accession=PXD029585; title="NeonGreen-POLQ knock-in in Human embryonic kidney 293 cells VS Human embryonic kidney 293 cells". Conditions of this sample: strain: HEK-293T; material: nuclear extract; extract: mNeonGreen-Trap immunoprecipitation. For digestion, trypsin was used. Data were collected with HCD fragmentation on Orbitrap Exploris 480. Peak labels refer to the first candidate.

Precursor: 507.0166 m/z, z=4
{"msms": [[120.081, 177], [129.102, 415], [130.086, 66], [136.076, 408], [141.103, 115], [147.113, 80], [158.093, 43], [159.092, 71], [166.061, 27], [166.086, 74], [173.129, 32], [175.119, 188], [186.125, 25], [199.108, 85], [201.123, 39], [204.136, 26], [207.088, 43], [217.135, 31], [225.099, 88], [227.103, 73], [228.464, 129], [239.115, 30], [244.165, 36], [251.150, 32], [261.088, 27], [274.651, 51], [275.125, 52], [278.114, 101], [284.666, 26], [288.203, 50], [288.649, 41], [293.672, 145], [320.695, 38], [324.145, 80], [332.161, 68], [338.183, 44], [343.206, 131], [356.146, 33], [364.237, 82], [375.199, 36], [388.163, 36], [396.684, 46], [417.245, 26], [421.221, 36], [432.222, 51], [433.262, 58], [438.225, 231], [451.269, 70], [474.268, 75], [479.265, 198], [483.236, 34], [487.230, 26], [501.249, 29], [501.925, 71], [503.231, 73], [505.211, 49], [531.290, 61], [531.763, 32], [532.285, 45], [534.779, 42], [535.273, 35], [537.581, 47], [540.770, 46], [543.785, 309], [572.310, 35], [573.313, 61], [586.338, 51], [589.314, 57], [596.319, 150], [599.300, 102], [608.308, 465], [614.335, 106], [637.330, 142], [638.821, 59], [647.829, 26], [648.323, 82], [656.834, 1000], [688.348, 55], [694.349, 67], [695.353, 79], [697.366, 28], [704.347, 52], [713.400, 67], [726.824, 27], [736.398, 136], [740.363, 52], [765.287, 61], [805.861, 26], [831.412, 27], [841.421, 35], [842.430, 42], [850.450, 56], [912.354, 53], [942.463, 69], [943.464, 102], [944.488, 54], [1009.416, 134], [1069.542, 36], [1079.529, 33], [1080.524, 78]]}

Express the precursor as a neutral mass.
A neutral mass of 2024.037 Da follows from (m/z − 1.00728) × 4.

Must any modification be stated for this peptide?
No reportable modification.

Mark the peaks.
175.119 [y1 +R], 573.313 [y5], 688.348 [y6 +D], 479.265 [y8 2+ +IR], 543.785 [y9 2+ +E], 608.308 [y10 2+ +E], 656.834 [y11 2+ +P], 438.225 [y11 3+], 831.412 [y14 2+ +SYV], 364.237 [b3 +ILH], 451.269 [b4 +S], 614.335 [b5 +Y], 713.400 [b6 +V], 534.779 [b9 2+ +PEE], 158.093 [y1-NH3], 1069.542 [y9-NH3], 535.273 [y9-NH3 2+], 599.300 [y10-H2O 2+], 647.829 [y11-H2O 2+], 648.323 [y11-NH3 2+], 697.366 [y12-H2O 2+], 433.262 [b4-H2O], 217.135 [b4-H2O 2+], 596.319 [b5-H2O], 586.338 [a5], 199.108 [internal PE-CO], 207.088 [internal HS-H2O], 225.099 [internal HS], 227.103 [internal PE], 251.150 [internal LH], 338.183 [internal LHS], 356.146 [internal PEE], 388.163 [internal HSY], 487.230 [internal HSYV], 501.249 [internal LHSY], 740.363 [internal PEEIRD], 136.076 [imm(Y)]

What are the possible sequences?
ILHSYVPEEIRDGNQVR
Conf.: confident, 99%

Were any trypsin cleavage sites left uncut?
The chain stayed uncut after R11, which makes 1.

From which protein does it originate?
5-cytosine rRNA methyltransferase NSUN4 (NSUN4, Q96CB9), residues 216 to 232.

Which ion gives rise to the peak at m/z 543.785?
Peak m/z 543.785 -> y9 2+: the last 9 residues (EIRDGNQVR), charge 2+.